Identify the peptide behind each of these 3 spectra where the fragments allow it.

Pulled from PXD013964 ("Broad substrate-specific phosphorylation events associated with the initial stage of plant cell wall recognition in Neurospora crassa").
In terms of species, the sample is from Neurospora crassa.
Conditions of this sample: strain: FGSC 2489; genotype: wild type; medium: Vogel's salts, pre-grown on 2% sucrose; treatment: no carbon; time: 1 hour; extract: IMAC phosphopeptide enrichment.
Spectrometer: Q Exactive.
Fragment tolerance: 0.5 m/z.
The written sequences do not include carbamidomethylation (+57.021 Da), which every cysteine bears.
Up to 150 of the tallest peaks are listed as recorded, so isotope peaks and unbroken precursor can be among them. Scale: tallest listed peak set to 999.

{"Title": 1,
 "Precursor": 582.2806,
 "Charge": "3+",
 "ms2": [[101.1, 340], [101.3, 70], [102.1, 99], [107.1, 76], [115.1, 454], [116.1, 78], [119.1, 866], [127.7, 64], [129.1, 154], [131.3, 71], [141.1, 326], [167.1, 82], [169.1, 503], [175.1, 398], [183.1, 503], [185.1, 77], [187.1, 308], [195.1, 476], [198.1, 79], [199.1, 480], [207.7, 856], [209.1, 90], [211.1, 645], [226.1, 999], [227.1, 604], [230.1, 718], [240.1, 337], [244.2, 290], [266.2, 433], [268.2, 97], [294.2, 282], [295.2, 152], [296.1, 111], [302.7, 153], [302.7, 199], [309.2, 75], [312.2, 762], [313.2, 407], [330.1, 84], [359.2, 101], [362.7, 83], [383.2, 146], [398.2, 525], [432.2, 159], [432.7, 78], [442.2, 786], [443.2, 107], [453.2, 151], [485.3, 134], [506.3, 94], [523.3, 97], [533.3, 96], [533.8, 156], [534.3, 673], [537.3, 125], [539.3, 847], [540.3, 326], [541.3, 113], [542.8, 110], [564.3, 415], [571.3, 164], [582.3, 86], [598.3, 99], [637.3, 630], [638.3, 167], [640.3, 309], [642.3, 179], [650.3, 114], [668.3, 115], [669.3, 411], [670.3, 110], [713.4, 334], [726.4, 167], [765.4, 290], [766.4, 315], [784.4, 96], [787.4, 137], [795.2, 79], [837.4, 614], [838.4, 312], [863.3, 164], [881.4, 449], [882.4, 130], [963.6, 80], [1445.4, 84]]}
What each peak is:
175.1 → y1
669.3 → y5
230.1 → b2
766.4 → b7
863.3 → b8
432.2 → b8++
539.3 → b11++
244.2 → y2-H3PO4
571.3 → y5-H3PO4
642.3 → y6-H3PO4
713.4 → y7-H3PO4
784.4 → y8-H3PO4
309.2 → b3-H2O
523.3 → b5-H2O or y4-NH3
670.3 → y5 13C
Candidate sequences:
- TQPLTPQPAAAEPTS(ph)R	90%
- TQPLTPQPAAAEPT(ph)SR	10%
Same sequence; the site is what is uncertain.
Cleavages seen: 5 of 15

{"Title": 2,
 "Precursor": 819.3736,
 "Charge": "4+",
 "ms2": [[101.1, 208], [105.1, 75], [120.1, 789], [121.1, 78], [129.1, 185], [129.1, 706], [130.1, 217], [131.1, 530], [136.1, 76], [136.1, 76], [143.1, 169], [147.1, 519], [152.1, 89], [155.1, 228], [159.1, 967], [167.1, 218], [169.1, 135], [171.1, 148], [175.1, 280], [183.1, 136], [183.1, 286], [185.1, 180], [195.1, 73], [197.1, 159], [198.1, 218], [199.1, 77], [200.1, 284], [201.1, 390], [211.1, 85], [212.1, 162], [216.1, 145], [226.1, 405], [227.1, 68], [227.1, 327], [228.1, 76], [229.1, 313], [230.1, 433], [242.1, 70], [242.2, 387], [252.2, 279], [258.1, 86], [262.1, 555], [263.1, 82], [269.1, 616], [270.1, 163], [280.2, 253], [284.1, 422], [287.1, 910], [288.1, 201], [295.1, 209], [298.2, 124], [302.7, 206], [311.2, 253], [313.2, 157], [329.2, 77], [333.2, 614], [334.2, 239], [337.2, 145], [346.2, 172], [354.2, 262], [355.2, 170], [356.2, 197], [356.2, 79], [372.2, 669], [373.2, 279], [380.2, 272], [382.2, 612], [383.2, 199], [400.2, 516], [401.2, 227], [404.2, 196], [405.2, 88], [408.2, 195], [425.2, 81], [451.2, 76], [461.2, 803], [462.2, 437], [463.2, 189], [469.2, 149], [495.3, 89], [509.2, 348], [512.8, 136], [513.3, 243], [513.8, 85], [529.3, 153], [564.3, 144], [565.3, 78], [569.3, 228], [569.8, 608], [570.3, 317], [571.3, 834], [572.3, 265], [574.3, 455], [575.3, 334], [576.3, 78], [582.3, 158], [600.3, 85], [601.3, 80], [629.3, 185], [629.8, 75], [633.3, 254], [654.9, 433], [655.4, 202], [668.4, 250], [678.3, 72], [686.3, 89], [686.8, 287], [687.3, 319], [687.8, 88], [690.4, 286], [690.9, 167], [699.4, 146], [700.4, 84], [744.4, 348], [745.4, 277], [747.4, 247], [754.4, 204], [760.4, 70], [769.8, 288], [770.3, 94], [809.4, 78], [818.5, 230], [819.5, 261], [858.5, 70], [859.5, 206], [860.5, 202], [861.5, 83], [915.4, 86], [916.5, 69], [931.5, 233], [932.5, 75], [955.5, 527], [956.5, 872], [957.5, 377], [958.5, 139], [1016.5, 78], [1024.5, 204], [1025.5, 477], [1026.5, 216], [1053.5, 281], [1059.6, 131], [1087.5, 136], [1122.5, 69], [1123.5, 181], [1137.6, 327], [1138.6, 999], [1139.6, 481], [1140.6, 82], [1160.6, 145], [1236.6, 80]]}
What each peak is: no ion series assigned
Candidate sequences: unidentified

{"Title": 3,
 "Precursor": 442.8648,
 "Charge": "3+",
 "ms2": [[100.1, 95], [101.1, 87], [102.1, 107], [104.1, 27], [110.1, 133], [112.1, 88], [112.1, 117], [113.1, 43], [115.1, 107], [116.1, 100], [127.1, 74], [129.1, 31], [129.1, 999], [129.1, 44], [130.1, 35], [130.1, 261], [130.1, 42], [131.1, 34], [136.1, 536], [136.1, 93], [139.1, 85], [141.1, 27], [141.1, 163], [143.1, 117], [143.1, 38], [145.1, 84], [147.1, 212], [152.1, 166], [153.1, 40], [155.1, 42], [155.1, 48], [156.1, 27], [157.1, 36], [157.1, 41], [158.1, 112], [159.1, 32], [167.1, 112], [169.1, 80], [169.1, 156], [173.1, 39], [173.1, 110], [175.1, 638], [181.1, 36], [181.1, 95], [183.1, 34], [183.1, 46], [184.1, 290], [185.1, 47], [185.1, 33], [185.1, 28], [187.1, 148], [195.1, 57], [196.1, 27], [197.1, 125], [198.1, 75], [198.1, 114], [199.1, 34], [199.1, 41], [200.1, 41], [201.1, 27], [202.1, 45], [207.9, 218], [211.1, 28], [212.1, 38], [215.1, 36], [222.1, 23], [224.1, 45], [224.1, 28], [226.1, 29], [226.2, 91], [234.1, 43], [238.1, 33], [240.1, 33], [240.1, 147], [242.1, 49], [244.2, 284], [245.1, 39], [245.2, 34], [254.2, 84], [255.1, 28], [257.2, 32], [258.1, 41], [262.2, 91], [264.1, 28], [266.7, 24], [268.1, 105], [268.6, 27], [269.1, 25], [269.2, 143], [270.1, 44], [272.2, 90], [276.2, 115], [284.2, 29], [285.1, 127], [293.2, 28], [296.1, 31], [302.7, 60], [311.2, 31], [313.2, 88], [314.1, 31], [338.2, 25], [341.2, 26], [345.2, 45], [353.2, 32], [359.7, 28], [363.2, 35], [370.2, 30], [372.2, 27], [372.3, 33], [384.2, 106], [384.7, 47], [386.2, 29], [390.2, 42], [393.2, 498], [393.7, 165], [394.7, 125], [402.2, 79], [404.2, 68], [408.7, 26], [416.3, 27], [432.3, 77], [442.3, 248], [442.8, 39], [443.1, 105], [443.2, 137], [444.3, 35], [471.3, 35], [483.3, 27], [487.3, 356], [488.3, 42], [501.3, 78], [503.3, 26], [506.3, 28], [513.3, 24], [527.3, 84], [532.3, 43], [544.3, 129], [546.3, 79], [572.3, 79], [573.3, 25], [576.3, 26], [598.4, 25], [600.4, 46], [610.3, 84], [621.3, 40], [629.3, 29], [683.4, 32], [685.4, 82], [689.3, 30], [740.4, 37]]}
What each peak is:
175.1 → y1
262.2 → y2
363.2 → y3
544.3 → y4
393.2 → y7++
296.1 → b2
158.1 → y1-NH3
244.2 → y2-H2O
685.4 → b7-H3PO4
268.1 → a2
Candidate sequences:
- KS(ph)VFLAGT(ph)TSR	50%
- KS(ph)VFLAGTT(ph)SR	25%
- KS(ph)VFLAGTTS(ph)R	10%
Same sequence; the site is what is uncertain.